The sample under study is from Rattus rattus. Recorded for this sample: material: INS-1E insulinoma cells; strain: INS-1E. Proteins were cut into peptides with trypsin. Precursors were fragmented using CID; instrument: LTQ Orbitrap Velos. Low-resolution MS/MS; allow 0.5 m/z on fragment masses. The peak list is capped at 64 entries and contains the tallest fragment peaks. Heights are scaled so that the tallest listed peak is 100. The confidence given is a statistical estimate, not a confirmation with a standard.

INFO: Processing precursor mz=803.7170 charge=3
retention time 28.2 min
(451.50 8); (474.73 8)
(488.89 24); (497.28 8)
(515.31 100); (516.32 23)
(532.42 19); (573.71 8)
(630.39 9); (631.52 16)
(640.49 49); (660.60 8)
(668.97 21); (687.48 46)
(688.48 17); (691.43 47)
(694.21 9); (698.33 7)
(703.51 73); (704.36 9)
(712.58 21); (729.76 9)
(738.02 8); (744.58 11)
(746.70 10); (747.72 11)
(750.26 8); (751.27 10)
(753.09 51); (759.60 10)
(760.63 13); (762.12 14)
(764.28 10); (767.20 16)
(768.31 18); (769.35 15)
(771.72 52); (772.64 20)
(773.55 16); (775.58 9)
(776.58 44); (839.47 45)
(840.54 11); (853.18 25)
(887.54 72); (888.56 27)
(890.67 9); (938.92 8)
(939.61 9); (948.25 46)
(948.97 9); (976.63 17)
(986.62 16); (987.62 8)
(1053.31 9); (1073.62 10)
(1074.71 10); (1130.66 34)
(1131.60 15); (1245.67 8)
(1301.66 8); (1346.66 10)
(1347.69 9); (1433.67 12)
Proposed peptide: (itraq8)-SSSGSEHSTDGSVSLGDGPVSR
Estimated confidence: very high
Lower-ranked matches: none
PTMs: an iTRAQ 8-plex tag on the N-terminus; Formula: C89[13C]7H157N30[15N]O41; Monoisotopic mass: 2408.1358 Da; Precursor mass error: -2.8 ppm; Share of listed intensity explained: 66%; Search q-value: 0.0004; Measured neutral mass: 2408.129 Da
Fragment assignments: 515.31 = y5, 630.39 = y6, 687.48 = y7, 887.54 = y9, 986.62 = y10, 1073.62 = y11, 1130.66 = y12, 1245.67 = y13, 1346.66 = y14, 1433.67 = y15, 839.47 = b6, 488.89 = b7^2+, 532.42 = b8^2+, 640.49 = b10^2+, 668.97 = b11^2+, 712.58 = b12^2+, 762.12 = b13^2+, 890.67 = b16^2+, 948.25 = b17^2+, 1074.71 = b20^2+, 497.28 = y5-18, 703.51 = b12-18^2+, 753.09 = b13-18^2+, 853.18 = b15-18^2+, 451.50 = a2, 976.63 = b7 or b18^2+, 516.32 = y5 iso1, 688.48 = y7 iso1, 840.54 = b6 iso1, 888.56 = y9 iso1, 987.62 = y10 iso1, 1131.60 = y12 iso1, 1347.69 = y14 iso1